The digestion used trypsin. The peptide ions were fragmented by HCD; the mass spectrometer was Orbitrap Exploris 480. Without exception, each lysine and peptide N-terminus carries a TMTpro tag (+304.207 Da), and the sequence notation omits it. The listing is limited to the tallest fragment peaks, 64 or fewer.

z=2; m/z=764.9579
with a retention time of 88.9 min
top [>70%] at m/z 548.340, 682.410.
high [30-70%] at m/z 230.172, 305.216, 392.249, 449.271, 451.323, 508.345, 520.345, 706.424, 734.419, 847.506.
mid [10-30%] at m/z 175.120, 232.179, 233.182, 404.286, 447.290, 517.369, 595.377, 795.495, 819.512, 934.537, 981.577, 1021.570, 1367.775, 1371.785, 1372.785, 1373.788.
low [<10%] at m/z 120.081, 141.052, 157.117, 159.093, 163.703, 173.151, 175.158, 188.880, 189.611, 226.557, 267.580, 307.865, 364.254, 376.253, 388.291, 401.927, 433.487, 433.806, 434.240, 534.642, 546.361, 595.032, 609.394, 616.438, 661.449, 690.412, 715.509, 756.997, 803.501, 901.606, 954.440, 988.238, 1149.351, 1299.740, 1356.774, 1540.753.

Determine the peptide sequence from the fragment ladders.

The precursor has m/z 764.9579 and charge 2+, which gives a neutral mass of 1527.901 Da.

Beginning at water plus a proton (19.018), read the y ions from the C-terminus:
y1 451.323: +432.305 = K(+304.21)
y2 508.345: +57.022 = G
y3 595.377: +87.032 = S
y4 682.410: +87.033 = S
y5 795.495: +113.085 = L/I
y6 981.577: +186.082 = W
Taking the last y ion from MH+ leaves 547.33 = a gap (could be R + S, after taking off the terminal +304.21, in either order)

b series | from N-terminus | start H+ (1.007):
b1 392.249: +391.242 = S with the terminal +304.21
b2 449.271: +57.022 = G
b3 548.340: +99.069 = V
b4 734.419: +186.079 = W
b5 847.506: +113.087 = L/I
b6 934.537: +87.031 = S
b7 1021.570: +87.033 = S
Step from the last b ion to MH+ less water: 489.33 = a gap (could be G + K(+304.21), in either order)

So the match is SGVWISSGK, and its mass works out to 1527.891 Da. The steps do not tell L from I, so the letters chosen there are not shown by the ladders.

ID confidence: 0.99
Annotation: 548.340 = b3, 682.410 = y4, 734.419 = b4, 449.271 = b2, 520.345 = a3, 305.216 = intact tag, 847.506 = b5, 706.424 = a4, 451.323 = y1, 392.249 = b1, 508.345 = y2, 595.377 = y3, 981.577 = y6, 795.495 = y5, 934.537 = b6, 1021.570 = b7, 819.512 = a5, 159.093 = Imm-W, 364.254 = a1